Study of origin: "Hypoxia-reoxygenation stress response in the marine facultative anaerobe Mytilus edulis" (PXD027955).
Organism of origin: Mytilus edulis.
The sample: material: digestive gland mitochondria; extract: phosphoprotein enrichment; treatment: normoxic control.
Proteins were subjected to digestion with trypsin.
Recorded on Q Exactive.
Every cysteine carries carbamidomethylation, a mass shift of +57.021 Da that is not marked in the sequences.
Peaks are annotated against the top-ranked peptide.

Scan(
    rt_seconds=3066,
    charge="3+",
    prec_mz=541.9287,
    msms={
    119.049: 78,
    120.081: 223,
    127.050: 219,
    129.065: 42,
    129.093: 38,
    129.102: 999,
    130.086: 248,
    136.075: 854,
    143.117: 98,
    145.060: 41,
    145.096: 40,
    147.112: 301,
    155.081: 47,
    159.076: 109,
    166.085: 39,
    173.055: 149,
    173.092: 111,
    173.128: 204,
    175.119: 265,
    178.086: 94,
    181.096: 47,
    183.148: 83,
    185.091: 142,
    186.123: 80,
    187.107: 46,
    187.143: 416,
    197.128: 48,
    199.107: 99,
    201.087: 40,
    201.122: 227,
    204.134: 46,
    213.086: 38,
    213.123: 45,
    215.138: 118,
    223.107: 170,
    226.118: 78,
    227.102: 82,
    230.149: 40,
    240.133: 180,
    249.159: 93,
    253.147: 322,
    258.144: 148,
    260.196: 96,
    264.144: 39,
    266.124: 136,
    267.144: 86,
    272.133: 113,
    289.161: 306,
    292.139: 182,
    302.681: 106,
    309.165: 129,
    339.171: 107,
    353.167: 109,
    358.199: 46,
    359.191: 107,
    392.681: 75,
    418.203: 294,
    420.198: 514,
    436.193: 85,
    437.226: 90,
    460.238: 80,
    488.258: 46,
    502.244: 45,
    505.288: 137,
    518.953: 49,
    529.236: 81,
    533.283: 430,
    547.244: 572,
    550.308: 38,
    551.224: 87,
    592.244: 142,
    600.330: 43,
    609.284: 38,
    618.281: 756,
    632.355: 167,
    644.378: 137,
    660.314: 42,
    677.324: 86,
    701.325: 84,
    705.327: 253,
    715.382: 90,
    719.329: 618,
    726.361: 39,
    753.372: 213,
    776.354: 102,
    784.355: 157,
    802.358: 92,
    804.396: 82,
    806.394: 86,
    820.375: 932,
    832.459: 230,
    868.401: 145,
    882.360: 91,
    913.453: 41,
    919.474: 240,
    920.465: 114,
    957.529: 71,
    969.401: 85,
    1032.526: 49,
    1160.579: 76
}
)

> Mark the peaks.
y7	820.375
y5	618.281
y6	719.329
y4	547.244
int(PGHQ)	420.198
int(PGHQI)	533.283
y2	289.161
y3	418.203
y1	175.119
b7	705.327
int(PGH)	292.139
b2	173.055
b6	592.244
y2-NH3	272.133
b7++	353.167
y7-H2O	802.358
b8	804.396
y4-H2O	529.236
y10	1160.579
y9	1032.526
a2	145.060
y13++	726.361

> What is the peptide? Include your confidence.
GDPGHQIVTTAEENR, probability 0.99

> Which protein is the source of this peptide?
UspA domain-containing protein (MEDL_54824, A0A8S3U861), residues 102 to 116.